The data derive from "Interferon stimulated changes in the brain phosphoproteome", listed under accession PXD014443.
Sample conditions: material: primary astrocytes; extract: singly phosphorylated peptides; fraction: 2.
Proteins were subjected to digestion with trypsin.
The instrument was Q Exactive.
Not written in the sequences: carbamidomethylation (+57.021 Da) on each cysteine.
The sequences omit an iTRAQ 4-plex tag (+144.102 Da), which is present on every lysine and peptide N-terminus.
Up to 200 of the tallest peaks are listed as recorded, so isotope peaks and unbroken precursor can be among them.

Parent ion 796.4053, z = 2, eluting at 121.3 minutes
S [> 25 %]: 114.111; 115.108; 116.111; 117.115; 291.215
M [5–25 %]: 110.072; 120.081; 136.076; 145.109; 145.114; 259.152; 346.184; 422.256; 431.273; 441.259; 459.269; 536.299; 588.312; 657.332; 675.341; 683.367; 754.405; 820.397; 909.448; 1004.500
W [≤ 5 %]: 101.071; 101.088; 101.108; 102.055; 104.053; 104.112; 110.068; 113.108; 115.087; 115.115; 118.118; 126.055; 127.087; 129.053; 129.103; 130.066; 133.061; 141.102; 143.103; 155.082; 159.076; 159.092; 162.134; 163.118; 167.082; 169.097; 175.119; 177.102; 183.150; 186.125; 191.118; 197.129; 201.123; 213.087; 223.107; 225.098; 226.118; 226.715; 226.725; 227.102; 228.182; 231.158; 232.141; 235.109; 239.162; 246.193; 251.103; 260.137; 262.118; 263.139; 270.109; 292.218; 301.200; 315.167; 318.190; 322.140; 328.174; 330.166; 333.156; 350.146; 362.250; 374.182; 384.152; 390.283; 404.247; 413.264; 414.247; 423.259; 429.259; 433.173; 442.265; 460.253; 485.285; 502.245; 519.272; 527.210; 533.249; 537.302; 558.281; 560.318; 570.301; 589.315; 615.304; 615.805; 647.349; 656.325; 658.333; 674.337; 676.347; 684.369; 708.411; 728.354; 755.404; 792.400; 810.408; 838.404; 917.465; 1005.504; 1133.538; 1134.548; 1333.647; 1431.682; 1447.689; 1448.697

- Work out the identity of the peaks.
    291.215 y1 +K
  422.256 y2 +M
  536.299 y3 +N
  683.367 y4 +F
  754.405 y5 +A
  917.465 y6 +Y
  1004.500 y7 +S
  1133.538 y8 +E
  1333.647 y10 +SL
  259.152 b1 +N
  346.184 b2 +S
  459.269 b3 +L
  588.312 b4 +E
  675.341 b5 +S
  838.404 b6 +Y
  909.448 b7 +A
  404.247 y2-H2O
  519.272 y3-NH3
  615.304 y9-NH3^2
  328.174 b2-H2O
  441.259 b3-H2O
  570.301 b4-H2O
  657.332 b5-H2O
  820.397 b6-H2O
  231.158 a1
  318.190 a2
  431.273 a3
  560.318 a4
  647.349 a5
  810.408 a6
  201.123 internal SL
  223.107 internal SY-CO
  235.109 internal YA
  251.103 internal SY
  262.118 internal FN
  322.140 internal SYA
  330.166 internal SLE
  333.156 internal AFN
  102.055 imm E
  104.053 imm M
  120.081 imm F
  136.076 imm Y
  145.109 whole tag
  114.111 reporter ion
  115.108 reporter ion
  115.115 reporter ion
  116.111 reporter ion
  117.115 reporter ion
  118.118 reporter ion M+1
  292.218 y1 M+1
  423.259 y2 M+1
  442.265 b3-H2O M+1
  537.302 y3 M+1
  589.315 b4 M+1
  615.805 y9-NH3^2 M+1
  658.333 b5-H2O M+1
  676.347 b5 M+1
  684.369 y4 M+1
  755.404 y5 M+1
  1005.504 y7 M+1
  1134.548 y8 M+1

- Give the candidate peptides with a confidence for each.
  1. NSLESYAFNMK | almost certain, 99%

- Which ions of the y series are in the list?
  y1, y2, y3, y4, y5, y6, y7, y8 and y10.